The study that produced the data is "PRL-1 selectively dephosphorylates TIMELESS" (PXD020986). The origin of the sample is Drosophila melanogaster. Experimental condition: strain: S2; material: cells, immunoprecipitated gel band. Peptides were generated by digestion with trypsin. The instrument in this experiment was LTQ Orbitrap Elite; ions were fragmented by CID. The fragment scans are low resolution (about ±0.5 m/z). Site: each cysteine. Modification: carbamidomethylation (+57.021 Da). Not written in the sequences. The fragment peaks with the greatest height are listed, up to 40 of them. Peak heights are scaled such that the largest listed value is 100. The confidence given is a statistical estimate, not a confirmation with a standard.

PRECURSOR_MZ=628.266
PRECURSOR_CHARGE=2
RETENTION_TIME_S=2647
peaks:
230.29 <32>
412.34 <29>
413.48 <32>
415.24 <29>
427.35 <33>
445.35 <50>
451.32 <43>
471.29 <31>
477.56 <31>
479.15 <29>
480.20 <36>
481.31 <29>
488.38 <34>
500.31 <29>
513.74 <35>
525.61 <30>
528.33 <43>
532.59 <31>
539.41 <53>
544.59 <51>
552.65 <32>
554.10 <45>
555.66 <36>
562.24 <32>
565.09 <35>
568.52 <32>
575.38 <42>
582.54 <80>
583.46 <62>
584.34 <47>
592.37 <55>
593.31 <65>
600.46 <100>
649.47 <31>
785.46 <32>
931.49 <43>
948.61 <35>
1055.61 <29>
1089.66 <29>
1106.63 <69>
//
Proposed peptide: ANNLDQEYSAM
Match probability: 99%
Next best: n/a
PTMs: none
Molecular formula: C51H78N14O21S
Monoisotopic mass: 1254.5187 Da
Backbone bonds with an ion: 6 of 10
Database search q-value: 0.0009
From protein: Protein timeless (tim, P49021)
Position in protein: 1343-1353
Protein's organism: Drosophila melanogaster
Fragment annotation: 471.29 -> y4 | 600.46 -> y5 | 413.48 -> b4 | 528.33 -> b5 | 785.46 -> b7 | 948.61 -> b8 | 1106.63 -> b10 | 1089.66 -> b10-NH3 | 500.31 -> a5